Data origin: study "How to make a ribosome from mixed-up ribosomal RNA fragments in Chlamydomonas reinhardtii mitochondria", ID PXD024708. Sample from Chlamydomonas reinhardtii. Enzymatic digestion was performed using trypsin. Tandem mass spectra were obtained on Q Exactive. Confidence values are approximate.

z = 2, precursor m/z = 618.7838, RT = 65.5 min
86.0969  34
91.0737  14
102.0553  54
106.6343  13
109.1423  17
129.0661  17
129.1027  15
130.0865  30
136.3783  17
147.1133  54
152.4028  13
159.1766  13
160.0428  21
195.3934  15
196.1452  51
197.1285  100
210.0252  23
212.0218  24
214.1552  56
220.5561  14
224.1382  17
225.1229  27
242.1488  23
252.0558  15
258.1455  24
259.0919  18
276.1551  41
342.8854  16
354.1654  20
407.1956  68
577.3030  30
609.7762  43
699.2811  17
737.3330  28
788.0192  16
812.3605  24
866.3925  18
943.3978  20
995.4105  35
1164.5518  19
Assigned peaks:
- y_1, 147.11
- y_2, 276.16
- y_3, 407.20
- y_5, 577.30
- y_6, 737.33
- y_8, 995.41
- b_2, 242.15
- y_1-H2O, 129.10
- y_1-NH3, 130.09
- y_2-H2O, 258.15
- b_2-H2O, 224.14
- b_2-NH3, 225.12
- b_3-NH3, 354.17
- b_6-H2O, 699.28
- b_7-H2O, 812.36
- b_8-H2O, 943.40
- a_2, 214.16
- prec-H2O²⁺, 609.78
- internal-EE, 259.09
- Imm-L/I, 86.10
- Imm-E, 102.06
Candidate: QLEEC(cam)GLMEK
Certainty: 99%
Formula: C50H85N13O19S2; Precursor error: +0.4 ppm; Taxon: Chlamydomonas reinhardtii; Precursor neutral mass: 1235.553 Da; Order taken from the database: Q1-L2, G6-L7